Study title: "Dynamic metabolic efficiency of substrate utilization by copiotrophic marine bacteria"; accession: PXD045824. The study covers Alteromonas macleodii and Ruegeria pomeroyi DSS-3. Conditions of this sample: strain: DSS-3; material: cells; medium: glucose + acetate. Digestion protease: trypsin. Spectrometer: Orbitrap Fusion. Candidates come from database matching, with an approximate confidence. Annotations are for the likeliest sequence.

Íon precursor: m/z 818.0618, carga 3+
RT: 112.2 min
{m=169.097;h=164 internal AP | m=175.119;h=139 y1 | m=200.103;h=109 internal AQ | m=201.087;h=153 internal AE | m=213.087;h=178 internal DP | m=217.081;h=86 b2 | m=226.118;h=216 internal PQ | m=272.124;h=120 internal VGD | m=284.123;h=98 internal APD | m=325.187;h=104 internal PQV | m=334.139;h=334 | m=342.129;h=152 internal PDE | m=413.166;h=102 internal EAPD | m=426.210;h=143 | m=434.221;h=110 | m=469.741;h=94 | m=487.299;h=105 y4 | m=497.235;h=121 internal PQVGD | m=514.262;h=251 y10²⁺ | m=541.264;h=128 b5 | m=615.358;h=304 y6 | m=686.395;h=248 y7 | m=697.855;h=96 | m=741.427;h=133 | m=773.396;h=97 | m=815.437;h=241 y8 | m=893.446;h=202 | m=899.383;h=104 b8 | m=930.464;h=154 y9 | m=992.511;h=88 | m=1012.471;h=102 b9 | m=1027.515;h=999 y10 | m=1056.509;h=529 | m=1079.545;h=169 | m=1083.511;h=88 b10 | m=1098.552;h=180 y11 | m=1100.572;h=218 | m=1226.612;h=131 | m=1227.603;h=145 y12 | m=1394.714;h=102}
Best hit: TDPQVGDWLAAAEAPDEAGAAQLR
Est. probability: 99%
PTMs: none
Precursor mass error: -1.2 ppm
Backbone bonds with an ion: 14 of 23
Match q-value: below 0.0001
From protein: Metal-dependent carboxypeptidase (SPO2053, Q5LRS2)
Protein positions: 56-79
Organism: Ruegeria pomeroyi
Measured neutral mass: 2451.164 Da
Residues the ladder does not order: T1-D2, P3-V5, G6-W8, G19-A20, A21-L23
Apparently also in the isolation window: IEPAFSVSEFVQGAR, 2+, precursor 818.92. Ions: y8 893.446, y9 992.511, y10 1079.545, y11 1226.612, y13 1394.714